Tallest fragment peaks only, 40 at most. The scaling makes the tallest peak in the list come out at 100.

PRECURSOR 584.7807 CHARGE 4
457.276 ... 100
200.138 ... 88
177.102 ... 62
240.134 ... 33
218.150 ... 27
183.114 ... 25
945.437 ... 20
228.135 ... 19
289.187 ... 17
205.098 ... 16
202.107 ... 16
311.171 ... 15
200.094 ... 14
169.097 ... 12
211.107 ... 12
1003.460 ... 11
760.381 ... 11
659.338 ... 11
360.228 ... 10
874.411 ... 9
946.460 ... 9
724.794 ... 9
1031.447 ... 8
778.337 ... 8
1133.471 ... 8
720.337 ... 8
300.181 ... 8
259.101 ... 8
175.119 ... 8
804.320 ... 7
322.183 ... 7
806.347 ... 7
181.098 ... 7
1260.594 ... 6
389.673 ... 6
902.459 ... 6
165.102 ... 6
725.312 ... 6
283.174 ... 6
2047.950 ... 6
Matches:
#1 NLGFGGGSEEKKEEGGTSDPAAAK | 0.90
Modified residues: none
Theoretical neutral mass: 2335.0928 Da
Intensity explained: 69%
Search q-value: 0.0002
Taxon: Mus musculus
Precursor neutral mass: 2335.094 Da
Order taken from the database: N1-L2, G3-K11, K12-E13, S18-D19, A23-K24
Fragment matches:
457.276 ... 100 "y5"
200.138 ... 88 "a2"
177.102 ... 62 "internal-GF-CO"
240.134 ... 33 "internal-PAA"
218.150 ... 27 "y2"
183.114 ... 25 "unassigned"
945.437 ... 20 "unassigned"
228.135 ... 19 "b2"
289.187 ... 17 "y3"
205.098 ... 16 "internal-GF"
202.107 ... 16 "unassigned"
311.171 ... 15 "internal-PAAA"
200.094 ... 14 "unassigned"
169.097 ... 12 "internal-PA"
211.107 ... 12 "b2-NH3"
1003.460 ... 11 "y11"
760.381 ... 11 "y8"
659.338 ... 11 "y7"
360.228 ... 10 "y4"
874.411 ... 9 "y10"
946.460 ... 9 "unassigned"
724.794 ... 9 "unassigned"
1031.447 ... 8 "unassigned"
778.337 ... 8 "unassigned"
1133.471 ... 8 "unassigned"
720.337 ... 8 "unassigned"
300.181 ... 8 "unassigned"
259.101 ... 8 "unassigned"
175.119 ... 8 "unassigned"
804.320 ... 7 "unassigned"
322.183 ... 7 "unassigned"
806.347 ... 7 "unassigned"
181.098 ... 7 "unassigned"
1260.594 ... 6 "y13"
389.673 ... 6 "unassigned"
902.459 ... 6 "unassigned"
165.102 ... 6 "unassigned"
725.312 ... 6 "unassigned"
283.174 ... 6 "unassigned"
2047.950 ... 6 "b21"

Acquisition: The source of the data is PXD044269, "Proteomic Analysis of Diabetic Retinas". Source species: Mus musculus. Sample details: strain: C57BL/6J; material: retina; extract: global proteome (no glycan enrichment). The digest was prepared with trypsin. Peptides were fragmented with HCD and the spectra were recorded on LTQ Orbitrap Velos.